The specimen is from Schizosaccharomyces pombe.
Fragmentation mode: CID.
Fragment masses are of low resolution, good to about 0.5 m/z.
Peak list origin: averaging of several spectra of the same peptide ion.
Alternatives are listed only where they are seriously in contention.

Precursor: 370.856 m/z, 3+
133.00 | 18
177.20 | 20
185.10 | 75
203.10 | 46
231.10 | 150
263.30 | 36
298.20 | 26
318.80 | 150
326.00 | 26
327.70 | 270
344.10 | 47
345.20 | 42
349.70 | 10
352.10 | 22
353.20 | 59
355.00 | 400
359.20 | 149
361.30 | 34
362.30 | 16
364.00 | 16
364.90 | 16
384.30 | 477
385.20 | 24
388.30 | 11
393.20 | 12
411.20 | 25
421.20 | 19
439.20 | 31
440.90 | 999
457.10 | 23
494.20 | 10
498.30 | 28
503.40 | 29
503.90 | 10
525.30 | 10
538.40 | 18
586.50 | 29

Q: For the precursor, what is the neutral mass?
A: 1109.546 Da, from (m/z − 1.00728) × 3.

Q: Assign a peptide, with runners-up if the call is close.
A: DDLLEHNVR (prob. 99%)

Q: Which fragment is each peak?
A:
- 203.10: a2
- 231.10: b2
- 263.30: y4^2
- 318.80: y5-H2O^2
- 327.70: y5^2
- 344.10: b3
- 384.30: y6^2
- 439.20: b4-H2O
- 440.90: y7^2
- 457.10: b4
- 498.30: y8^2

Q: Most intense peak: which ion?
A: mz=440.90; ion=y7^2; description=the last 7 residues (LLEHNVR), charge 2+

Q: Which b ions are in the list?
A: b2, b3 and b4.